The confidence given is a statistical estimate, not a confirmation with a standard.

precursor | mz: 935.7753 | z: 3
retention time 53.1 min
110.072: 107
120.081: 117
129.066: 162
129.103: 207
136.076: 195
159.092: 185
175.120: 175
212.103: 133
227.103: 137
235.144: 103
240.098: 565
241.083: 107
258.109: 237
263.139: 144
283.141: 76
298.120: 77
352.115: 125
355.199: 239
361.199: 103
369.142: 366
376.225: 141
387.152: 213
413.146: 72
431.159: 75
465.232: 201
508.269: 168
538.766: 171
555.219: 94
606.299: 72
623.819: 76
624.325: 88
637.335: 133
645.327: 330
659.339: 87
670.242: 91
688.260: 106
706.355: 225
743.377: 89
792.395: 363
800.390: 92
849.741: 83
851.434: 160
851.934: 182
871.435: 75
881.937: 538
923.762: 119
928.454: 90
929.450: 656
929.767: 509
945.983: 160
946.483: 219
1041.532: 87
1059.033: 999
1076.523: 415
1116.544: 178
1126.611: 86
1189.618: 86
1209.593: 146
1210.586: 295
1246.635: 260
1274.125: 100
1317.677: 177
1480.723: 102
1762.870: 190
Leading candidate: EQEWDPEKPNAYAGIFHFHFWR selected as M+1
Reliability: fairly high
Molecular formula: C134H174N34O34
Theoretical neutral mass: 2803.2932 Da
Matched intensity: 81%
Source protein: Calpain-5 (CAPN5, O15484)
Residues: 106-127
Taxon: Homo sapiens
Assigned peaks: y1 +R 175.120; y2 +W 361.199; y3 +F 508.269; y4 +H 645.327; y5 +F 792.395; y6 +H 929.450; y6²⁺ 465.232; y7 +F 1076.523; y7²⁺ 538.766; y8 +I 1189.618; y9 +G 1246.635; y9²⁺ 623.819; y10 +A 1317.677; y10²⁺ 659.339; y11 +Y 1480.723; y14 +PNA 1762.870; y14²⁺ 881.937; y15²⁺ +K 945.983; y17²⁺ +PE 1059.033; y18²⁺ +D 1116.544; y19²⁺ +W 1209.593; y20²⁺ +E 1274.125; y20³⁺ 849.741; b2 +EQ 258.109; b3 +E 387.152; b5 +WD 688.260; b2-H2O 240.098; b2-NH3 241.083; b3-H2O 369.142; b4-H2O 555.219; b5-H2O 670.242; precursor-NH3³⁺ 929.767; internal AG 129.066; internal PN 212.103; internal PE 227.103; internal PNA 283.141; internal PEK 355.199; internal EWD-H2O 413.146; internal EWD 431.159; internal PEKPNA 637.335; Imm-H 110.072; Imm-F 120.081; Imm-Y 136.076; Imm-W 159.092; y9²⁺+i 624.325; y15²⁺+i 946.483

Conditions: Sample origin: Homo sapiens. Proteins were proteolysed with trypsin. Precursor fragmentation: HCD.